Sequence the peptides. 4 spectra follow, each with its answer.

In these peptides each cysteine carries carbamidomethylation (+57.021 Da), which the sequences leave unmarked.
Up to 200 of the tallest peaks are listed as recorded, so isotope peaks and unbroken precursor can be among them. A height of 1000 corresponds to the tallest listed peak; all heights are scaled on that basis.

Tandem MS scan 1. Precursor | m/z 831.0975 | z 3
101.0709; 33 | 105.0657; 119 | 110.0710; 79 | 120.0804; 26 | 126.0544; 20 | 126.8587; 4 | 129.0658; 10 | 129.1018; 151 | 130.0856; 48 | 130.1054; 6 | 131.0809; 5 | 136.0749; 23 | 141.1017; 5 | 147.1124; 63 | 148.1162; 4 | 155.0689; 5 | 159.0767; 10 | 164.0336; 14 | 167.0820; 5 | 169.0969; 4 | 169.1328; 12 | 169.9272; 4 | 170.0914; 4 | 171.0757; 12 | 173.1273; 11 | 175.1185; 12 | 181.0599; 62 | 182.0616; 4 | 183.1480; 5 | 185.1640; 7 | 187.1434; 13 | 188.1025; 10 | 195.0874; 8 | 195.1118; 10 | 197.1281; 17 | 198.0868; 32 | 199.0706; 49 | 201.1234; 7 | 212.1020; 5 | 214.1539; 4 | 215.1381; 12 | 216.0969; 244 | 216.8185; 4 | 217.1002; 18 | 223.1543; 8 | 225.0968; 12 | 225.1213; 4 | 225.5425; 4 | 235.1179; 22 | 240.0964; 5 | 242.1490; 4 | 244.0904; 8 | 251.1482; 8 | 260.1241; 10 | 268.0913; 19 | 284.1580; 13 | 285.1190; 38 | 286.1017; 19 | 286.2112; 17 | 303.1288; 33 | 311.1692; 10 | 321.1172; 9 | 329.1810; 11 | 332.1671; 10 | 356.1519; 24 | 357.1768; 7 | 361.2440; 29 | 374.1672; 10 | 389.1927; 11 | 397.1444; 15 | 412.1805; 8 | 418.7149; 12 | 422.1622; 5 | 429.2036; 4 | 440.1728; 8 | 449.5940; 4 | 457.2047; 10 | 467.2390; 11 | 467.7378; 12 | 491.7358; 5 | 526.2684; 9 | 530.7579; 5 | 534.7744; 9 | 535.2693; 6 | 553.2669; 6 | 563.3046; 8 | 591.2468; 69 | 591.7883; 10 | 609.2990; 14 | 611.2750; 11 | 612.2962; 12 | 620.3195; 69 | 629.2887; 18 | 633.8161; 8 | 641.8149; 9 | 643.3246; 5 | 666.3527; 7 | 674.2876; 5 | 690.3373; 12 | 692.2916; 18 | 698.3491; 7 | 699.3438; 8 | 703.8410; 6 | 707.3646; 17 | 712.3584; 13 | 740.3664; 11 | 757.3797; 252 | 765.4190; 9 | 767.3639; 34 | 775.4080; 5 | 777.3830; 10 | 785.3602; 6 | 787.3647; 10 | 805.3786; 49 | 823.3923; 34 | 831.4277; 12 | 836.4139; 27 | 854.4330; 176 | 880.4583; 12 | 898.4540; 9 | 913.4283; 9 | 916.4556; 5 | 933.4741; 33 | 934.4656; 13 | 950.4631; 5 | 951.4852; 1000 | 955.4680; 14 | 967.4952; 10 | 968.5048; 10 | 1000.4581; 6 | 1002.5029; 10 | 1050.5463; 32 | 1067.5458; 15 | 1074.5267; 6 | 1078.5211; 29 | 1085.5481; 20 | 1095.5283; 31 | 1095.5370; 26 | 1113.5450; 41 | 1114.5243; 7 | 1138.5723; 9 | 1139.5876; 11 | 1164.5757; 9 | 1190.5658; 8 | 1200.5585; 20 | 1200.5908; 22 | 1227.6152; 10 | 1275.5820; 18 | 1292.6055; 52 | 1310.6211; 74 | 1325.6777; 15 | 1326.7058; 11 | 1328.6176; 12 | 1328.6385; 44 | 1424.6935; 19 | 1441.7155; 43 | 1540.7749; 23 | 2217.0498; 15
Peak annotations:
147.1124,y1
361.2440,y3
563.3046,y5
620.3195,y6
757.3797,y7
854.4330,y8
951.4852,y9
1050.5463,y10
216.0969,b2
303.1288,b3
374.1672,b4
913.4283,b9
1000.4581,b10
1113.5450,b11
1200.5908,b12
1328.6385,b13
1441.7155,b14
1540.7749,b15
129.1018,y1-H2O
130.0856,y1-NH3
740.3664,y7-NH3
836.4139,y8-H2O
418.7149,y8-H2O 2+
933.4741,y9-H2O
934.4656,y9-NH3
467.2390,y9-H2O 2+
467.7378,y9-NH3 2+
198.0868,b2-H2O
199.0706,b2-NH3
285.1190,b3-H2O
286.1017,b3-NH3
356.1519,b4-H2O
457.2047,b5-H2O
491.7358,b10-H2O 2+
1095.5370,b11-H2O
591.7883,b12-H2O 2+
1310.6211,b13-H2O
1424.6935,b14-NH3
712.3584,b14-H2O 2+
1164.5757,b23-NH3 2+
188.1025,a2
1085.5481,a11
131.0809,internal-SA-CO
159.0767,internal-SA
169.1328,internal-VP-CO
173.1273,internal-SL-CO
187.1434,internal-TL-CO
195.0874,internal-HG
195.1118,internal-PP
197.1281,internal-VP
201.1234,internal-SL
214.1539,internal-QL-CO
215.1381,internal-TL
223.1543,internal-LH-CO
225.0968,internal-HS
235.1179,internal-PH
242.1490,internal-QL
251.1482,internal-LH
260.1241,internal-SAT
311.1692,internal-LSQ-H2O
329.1810,internal-LSQ
389.1927,internal-PPHG
397.1444,internal-HGSD
591.2468,internal-PPHGSD
101.0709,immonium Q
110.0710,immonium H
130.1054,y1-H2O iso1
148.1162,y1 iso1
217.1002,b2 iso1
Rank 1: SQSATSTLHSLSQLVPPHGSDTLK
Posterior probability: 99%

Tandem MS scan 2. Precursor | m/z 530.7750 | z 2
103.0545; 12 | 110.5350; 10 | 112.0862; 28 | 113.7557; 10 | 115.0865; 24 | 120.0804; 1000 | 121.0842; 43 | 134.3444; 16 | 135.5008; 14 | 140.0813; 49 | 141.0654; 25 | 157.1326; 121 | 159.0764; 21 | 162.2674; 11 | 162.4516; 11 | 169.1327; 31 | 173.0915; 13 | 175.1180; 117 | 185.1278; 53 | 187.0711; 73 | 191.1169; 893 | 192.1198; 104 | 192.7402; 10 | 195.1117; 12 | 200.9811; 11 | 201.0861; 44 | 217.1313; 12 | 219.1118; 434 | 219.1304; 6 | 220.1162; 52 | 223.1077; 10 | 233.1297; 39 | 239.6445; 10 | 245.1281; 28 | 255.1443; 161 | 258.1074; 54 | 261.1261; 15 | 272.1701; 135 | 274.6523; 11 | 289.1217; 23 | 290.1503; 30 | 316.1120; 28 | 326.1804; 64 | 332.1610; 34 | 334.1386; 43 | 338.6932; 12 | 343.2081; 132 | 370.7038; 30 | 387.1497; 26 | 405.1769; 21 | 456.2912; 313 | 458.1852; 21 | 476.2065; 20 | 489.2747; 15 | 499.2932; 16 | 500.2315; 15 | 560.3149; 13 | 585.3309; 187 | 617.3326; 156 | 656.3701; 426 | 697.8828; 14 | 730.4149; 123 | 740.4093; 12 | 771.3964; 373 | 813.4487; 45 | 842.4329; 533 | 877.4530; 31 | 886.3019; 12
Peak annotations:
175.1180,y1
272.1701,y2
343.2081,y3
456.2912,y4
585.3309,y5
656.3701,y6
771.3964,y7
842.4329,y8
219.1118,b2
290.1503,b3
405.1769,b4
255.1443,y2-NH3
326.1804,y3-NH3
191.1169,a2
157.1326,internal-IA-CO
159.0764,internal-AD-CO
173.0915,internal-AE-CO
185.1278,internal-IA
187.0711,internal-AD
201.0861,internal-AE
258.1074,internal-ADA
316.1120,internal-DAE
334.1386,internal-FAD
387.1497,internal-ADAE
112.0862,immonium R-NH3
120.0804,immonium F
121.0842,immonium F iso1
192.1198,a2 iso1
220.1162,b2 iso1
Rank 1: AFADAEIAPR
Posterior probability: 99%

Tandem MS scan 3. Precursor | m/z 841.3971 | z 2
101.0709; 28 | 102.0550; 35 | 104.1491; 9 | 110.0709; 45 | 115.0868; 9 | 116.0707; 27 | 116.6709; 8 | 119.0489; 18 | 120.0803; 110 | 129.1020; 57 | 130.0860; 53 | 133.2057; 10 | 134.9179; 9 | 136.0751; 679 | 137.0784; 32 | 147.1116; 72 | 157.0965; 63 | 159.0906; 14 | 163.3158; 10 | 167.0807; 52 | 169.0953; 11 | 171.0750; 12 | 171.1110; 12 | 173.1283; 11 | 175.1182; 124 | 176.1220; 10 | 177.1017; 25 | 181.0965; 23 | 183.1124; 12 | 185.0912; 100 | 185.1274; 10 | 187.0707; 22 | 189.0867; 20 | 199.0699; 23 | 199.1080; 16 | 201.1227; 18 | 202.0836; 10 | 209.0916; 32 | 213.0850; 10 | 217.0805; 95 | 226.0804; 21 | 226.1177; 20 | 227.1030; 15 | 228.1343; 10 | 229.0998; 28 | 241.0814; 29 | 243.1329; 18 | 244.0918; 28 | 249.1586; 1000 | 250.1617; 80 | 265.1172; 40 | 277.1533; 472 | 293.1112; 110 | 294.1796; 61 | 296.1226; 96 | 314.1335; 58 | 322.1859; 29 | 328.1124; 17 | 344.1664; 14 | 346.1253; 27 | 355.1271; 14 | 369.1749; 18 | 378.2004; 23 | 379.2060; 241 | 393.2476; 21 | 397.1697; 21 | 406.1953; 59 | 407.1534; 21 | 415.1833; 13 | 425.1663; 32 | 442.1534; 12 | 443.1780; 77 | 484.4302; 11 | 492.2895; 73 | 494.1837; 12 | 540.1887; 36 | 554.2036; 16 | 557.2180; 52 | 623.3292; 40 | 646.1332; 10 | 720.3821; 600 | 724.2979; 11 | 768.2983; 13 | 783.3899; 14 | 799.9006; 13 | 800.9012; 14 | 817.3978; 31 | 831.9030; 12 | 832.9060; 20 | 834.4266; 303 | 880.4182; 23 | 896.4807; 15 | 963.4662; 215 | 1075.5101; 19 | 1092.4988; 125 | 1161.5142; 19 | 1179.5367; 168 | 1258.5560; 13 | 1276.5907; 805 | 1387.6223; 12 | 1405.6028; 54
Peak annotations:
175.1182,y1
322.1859,y2
379.2060,y3
492.2895,y4
623.3292,y5
720.3821,y6
834.4266,y7
963.4662,y8
1092.4988,y9
1179.5367,y10
1276.5907,y11
277.1533,b2
406.1953,b3
817.3978,y7-NH3
1387.6223,y12-H2O
249.1586,a2
378.2004,a3
157.0965,internal-PS-CO
167.0807,internal-PS-H2O
171.1110,internal-LG
185.0912,internal-PS
189.0867,internal-SE-CO
199.0699,internal-SE-H2O
199.1080,internal-EP-CO
209.0916,internal-EP-H2O
217.0805,internal-SE
226.0804,internal-EN-H2O
227.1030,internal-EP
229.0998,internal-PM
244.0918,internal-EN
265.1172,internal-YE-CO
293.1112,internal-YE
296.1226,internal-EPS-H2O
314.1335,internal-EPS
328.1124,internal-SEE-H2O
346.1253,internal-SEE
443.1780,internal-EPSE
557.2180,internal-PSEEN
102.0550,immonium E
120.0803,immonium F
136.0751,immonium Y
137.0784,immonium Y iso1
176.1220,y1 iso1
250.1617,a2 iso1
Rank 1: LYEPSEENPMLGFR
Posterior probability: 99%

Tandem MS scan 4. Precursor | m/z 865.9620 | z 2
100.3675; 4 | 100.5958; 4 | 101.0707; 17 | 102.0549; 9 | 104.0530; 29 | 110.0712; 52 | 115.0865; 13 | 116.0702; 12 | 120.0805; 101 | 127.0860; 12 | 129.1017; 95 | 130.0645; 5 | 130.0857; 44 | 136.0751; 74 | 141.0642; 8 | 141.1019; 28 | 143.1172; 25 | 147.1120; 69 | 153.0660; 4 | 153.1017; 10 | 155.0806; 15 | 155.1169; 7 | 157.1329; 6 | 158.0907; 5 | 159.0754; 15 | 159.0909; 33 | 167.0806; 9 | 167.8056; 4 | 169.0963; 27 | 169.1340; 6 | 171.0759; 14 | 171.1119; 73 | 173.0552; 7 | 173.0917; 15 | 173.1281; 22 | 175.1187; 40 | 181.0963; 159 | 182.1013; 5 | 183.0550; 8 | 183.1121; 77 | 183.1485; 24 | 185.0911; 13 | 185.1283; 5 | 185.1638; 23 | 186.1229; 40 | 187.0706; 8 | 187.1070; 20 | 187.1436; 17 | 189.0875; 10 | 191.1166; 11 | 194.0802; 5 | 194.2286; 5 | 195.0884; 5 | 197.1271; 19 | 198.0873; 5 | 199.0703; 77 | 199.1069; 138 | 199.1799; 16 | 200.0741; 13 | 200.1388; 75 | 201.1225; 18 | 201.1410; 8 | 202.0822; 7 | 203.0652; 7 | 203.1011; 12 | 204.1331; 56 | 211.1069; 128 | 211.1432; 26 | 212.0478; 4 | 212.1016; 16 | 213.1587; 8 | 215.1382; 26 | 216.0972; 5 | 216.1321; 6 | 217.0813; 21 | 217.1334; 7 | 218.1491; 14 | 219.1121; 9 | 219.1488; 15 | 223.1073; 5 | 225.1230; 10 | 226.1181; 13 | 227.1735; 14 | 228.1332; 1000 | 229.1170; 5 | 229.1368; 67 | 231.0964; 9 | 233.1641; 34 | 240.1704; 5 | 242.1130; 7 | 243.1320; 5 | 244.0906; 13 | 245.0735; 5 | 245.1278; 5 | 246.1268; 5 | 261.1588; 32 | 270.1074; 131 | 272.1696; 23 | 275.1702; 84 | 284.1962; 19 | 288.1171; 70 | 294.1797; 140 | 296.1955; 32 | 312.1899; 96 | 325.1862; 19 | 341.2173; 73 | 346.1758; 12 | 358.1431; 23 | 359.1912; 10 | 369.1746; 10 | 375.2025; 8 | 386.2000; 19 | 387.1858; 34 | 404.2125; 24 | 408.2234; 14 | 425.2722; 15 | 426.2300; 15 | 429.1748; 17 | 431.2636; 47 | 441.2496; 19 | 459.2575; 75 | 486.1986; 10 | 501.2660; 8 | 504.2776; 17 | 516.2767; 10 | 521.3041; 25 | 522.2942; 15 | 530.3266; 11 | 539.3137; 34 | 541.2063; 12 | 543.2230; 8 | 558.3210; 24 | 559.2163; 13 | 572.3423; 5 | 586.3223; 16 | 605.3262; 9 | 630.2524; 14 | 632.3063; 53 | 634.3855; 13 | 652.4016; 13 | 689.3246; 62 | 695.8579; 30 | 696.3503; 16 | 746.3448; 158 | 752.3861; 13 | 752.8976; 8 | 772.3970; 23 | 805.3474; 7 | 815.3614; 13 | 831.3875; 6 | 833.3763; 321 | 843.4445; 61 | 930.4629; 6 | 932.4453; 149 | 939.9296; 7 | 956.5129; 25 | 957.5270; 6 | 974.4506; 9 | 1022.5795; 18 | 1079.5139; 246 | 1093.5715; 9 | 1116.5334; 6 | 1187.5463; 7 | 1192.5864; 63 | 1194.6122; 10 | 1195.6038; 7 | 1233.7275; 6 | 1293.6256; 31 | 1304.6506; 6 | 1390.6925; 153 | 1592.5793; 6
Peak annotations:
147.1120,y1
204.1331,y2
275.1702,y3
404.2125,y4
632.3063,y6
689.3246,y7
746.3448,y8
833.3763,y9
932.4453,y10
1079.5139,y11
1192.5864,y12
1390.6925,y14
695.8579,y14 2+
752.3861,y15 2+
228.1332,b2
341.2173,b3
539.3137,b5
652.4016,b6
129.1017,y1-H2O
130.0857,y1-NH3
186.1229,y2-H2O
187.1070,y2-NH3
386.2000,y4-H2O
387.1858,y4-NH3
815.3614,y9-H2O
211.1069,b2-NH3
521.3041,b5-H2O
522.2942,b5-NH3
634.3855,b6-H2O
200.1388,a2
127.0860,internal-GP-CO
155.0806,internal-GP
171.1119,internal-PT-CO
181.0963,internal-PT-H2O
183.1485,internal-IP-CO
187.1436,internal-TI-CO
197.1271,internal-TI-H2O
199.1069,internal-PT
202.0822,internal-SGG
211.1432,internal-IP
212.1016,internal-GGP
215.1382,internal-TI
233.1641,internal-IF-CO
261.1588,internal-IF
294.1797,internal-IPT-H2O
312.1899,internal-IPT
325.1862,internal-NIP
358.1431,internal-PME
425.2722,internal-IPTI
426.2300,internal-NIPT
429.1748,internal-PMEA
459.2575,internal-PTIF
486.1986,internal-PMEAG
102.0549,immonium E
104.0530,immonium M
120.0805,immonium F
182.1013,internal-PT-H2O iso1
201.1410,a2 iso1
229.1368,b2 iso1
Rank 1: LNIPTIFVSGGPMEAGK
Posterior probability: 99%

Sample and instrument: The sample was digested using trypsin. Spectrometer: Q Exactive. The software merged each recognised isotope cluster into one peak at charge 1.